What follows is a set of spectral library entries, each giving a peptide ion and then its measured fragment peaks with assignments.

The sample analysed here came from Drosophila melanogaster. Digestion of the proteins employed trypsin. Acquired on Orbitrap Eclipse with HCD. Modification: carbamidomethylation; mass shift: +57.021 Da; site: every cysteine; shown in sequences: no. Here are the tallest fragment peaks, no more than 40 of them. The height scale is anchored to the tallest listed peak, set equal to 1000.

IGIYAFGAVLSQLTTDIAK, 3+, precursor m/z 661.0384
171.113:37 b2
171.138:1000
175.096:39
177.112:123
185.164:44
199.097:45
201.123:57 y2-NH3
215.164:53
216.098:97 SQ internal
218.150:67 y2
225.185:182
227.200:85
235.108:38 YA internal
239.149:54
241.180:347
243.123:51
276.135:42 AFG internal
284.198:54 b3
287.150:54
331.175:45
331.235:43 y3
334.176:37 GIY internal
375.203:68 FGAV internal
376.260:56
405.213:59 GIYA internal
547.309:93 y5
609.305:50
625.379:51
648.357:371 y6
680.340:83
722.387:79 b7
761.441:261 y7
779.409:72
793.426:125 b8
872.475:91 y8-NH3
889.499:106 y8
892.493:153 b9
958.520:40 y9-H2O
976.531:321 y9
1089.615:147 y10
Conf.: 99%

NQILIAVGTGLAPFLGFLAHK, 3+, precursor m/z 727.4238
171.138:84
205.097:79
225.185:356
226.082:102 b2-NH3
227.175:78
227.200:160
243.109:305 b2
250.118:1000
255.232:84
304.166:178
332.160:93
349.186:473
356.193:257 b3
374.240:76
377.182:160
403.198:87
467.336:85
469.277:74 b4
473.309:63
515.297:80 y9^2
553.274:82
603.351:72
604.353:88
658.431:67
672.383:101 y6
753.389:87
771.515:66
785.465:111 y7
866.471:100
932.533:67 y8
934.578:147
1004.610:112
1005.616:205
1029.586:639 y9
1075.649:315
1076.652:980
1100.625:231 y10
1175.718:76
1270.728:99 y12
1428.800:100 y14
Conf.: 99%